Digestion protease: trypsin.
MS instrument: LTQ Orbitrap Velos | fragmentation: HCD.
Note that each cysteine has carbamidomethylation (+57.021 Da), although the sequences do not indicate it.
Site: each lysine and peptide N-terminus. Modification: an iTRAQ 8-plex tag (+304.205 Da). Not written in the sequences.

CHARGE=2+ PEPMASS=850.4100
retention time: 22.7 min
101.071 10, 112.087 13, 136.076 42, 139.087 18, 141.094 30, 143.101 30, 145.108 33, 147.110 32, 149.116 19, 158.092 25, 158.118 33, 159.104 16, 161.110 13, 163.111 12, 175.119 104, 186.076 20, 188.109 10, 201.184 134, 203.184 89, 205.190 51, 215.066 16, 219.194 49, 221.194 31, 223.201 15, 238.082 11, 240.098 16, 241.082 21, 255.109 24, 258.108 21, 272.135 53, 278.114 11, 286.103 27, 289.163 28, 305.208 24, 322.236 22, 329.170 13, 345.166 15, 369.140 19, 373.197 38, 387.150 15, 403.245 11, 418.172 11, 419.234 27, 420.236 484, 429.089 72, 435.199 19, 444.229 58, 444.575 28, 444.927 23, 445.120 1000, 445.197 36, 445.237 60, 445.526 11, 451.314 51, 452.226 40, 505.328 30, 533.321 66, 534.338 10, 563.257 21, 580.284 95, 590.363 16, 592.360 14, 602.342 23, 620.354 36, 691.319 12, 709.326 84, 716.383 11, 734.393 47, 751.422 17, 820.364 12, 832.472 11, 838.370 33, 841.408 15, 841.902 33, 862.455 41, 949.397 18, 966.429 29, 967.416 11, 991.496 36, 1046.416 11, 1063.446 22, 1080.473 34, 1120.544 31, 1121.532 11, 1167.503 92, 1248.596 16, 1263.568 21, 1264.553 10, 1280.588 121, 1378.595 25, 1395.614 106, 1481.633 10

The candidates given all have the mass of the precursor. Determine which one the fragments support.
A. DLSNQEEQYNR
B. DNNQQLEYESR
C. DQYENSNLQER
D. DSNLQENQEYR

A
Matched ions (b and y): 18 for A, 3 for B, 3 for C and 9 for D.

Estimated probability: 99%
What each peak is:
420.236,b1
1280.588,y10
175.119,y1
580.284,y4
1167.503,y9
709.326,y5
533.321,b2
272.135,y2-17
734.393,b4
136.076,immonium Y
862.455,b5
452.226,y3
991.496,b6
620.354,b3
1080.473,y8
838.370,y6
841.902,p-17^2+
1120.544,b7
505.328,a2
966.429,y7
289.163,y2
158.092,y1-17
305.208,intact tag
602.342,b3-18
1063.446,y8-17
258.108,int(QE)
563.257,y4-17
1263.568,y10-17
369.140,int(QEE-18)
435.199,y3-17
949.397,y7-17
1248.596,b8
240.098,int(QE-18)
841.408,p-18^2+
387.150,int(QEE)
592.360,a3
112.087,immonium R-17
820.364,y6-18
691.319,y5-18
716.383,b4-18
1121.532,b7 iso1
278.114,int(YN)
1264.553,y10-17 iso1
101.071,immonium Q